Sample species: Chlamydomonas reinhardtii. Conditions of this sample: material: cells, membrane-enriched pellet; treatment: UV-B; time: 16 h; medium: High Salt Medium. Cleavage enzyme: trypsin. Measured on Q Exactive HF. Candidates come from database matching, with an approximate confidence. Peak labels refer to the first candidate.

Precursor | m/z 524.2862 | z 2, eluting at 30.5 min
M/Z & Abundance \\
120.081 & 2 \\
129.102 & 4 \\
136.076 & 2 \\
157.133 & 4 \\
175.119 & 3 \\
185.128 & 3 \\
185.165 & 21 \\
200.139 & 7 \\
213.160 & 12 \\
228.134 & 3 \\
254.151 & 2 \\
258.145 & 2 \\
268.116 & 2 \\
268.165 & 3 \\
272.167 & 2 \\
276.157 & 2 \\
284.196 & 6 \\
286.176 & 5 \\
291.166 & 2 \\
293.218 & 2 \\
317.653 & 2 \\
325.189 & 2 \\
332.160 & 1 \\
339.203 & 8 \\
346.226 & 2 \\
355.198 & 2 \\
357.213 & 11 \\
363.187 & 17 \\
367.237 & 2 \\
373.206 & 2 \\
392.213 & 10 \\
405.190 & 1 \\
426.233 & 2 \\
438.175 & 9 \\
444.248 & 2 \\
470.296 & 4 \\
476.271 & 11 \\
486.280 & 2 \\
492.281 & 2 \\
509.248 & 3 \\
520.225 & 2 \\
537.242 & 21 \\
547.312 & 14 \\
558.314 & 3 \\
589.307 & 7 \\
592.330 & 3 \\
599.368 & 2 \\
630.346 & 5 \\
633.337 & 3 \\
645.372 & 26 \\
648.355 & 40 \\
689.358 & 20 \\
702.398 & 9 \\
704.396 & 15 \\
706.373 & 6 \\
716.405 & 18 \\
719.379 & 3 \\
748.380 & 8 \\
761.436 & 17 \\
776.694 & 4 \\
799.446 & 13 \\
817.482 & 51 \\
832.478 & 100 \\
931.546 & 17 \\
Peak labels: 175.119 -> y(1); 272.167 -> y(2); 645.372 -> y(5); 716.405 -> y(6); 185.128 -> b(2); 332.160 -> b(3); 799.446 -> y(7)-CH4SO; 268.165 -> b(3)-CH4SO; 339.203 -> b(4)-CH4SO; 157.133 -> a(2); 136.076 -> immonium Y
Plausible peptides:
  ALM(ox)APYLPR 0.90
Mods: oxidation on M3 | Chemical formula: C48H78N12O12S | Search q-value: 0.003 | Protein match: 26S proteasome non-ATPase regulatory subunit 1 homolog (CHLRE_17g727950v5, A0A2K3CQS9) | Measured neutral mass: 1046.558 Da
Likely interfering peptide: IVAITALSEK [z=2] - 213.160 -> b(2); 276.157 -> y(2); 284.196 -> b(3); 363.187 -> y(3); 476.271 -> y(4); 648.355 -> y(6); 761.436 -> y(7); 832.478 -> y(8); 931.546 -> y(9)